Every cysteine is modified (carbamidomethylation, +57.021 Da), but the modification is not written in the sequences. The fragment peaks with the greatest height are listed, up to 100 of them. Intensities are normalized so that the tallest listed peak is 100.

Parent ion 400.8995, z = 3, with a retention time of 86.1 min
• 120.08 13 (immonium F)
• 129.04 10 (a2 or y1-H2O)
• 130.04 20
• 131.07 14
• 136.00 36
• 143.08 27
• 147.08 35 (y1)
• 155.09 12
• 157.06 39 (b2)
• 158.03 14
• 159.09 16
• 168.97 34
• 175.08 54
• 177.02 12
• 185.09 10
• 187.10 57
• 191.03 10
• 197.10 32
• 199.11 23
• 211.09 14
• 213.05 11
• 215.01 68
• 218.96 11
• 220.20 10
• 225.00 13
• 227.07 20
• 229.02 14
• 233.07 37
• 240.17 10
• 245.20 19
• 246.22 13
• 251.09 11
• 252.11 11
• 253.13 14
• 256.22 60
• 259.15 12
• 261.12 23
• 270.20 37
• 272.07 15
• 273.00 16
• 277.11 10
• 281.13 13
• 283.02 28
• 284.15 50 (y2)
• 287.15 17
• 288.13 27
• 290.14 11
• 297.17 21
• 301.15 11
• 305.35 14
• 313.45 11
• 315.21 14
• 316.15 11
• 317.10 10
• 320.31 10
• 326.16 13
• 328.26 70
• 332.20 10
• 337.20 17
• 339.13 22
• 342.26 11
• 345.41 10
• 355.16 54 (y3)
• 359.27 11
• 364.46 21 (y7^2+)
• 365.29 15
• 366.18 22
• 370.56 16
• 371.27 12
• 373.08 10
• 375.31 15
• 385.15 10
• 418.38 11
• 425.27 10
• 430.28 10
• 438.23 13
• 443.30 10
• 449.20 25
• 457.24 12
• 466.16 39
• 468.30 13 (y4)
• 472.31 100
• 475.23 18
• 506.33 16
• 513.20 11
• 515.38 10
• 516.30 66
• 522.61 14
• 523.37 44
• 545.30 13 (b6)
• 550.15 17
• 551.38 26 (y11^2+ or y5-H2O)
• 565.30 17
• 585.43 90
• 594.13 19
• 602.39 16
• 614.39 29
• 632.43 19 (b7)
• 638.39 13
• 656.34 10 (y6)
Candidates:
1) VGFLGASTIAHK (confident, 99%)
Formula: C55H89N15O15
Monoisotopic mass: 1199.6663 Da
Precursor mass error: +8.7 ppm
Share of listed intensity explained: 14%
Backbone bonds with an ion: 8 of 11
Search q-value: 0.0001
Neutral mass: 1199.677 Da
Stretches of unproven order: V1-G2, F3-G5

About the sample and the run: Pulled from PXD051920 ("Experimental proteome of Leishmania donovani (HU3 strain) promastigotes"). The sample analysed here came from Leishmania donovani. Recorded for this sample: strain: HU3; material: promastigote cells; time: mid-logarithmic growth phase; medium: RPMI with 10% fetal bovine serum and hemin. The proteins were cleaved with trypsin. The measurements were made on LTQ Orbitrap Velos. Fragment tolerance: 0.5 m/z.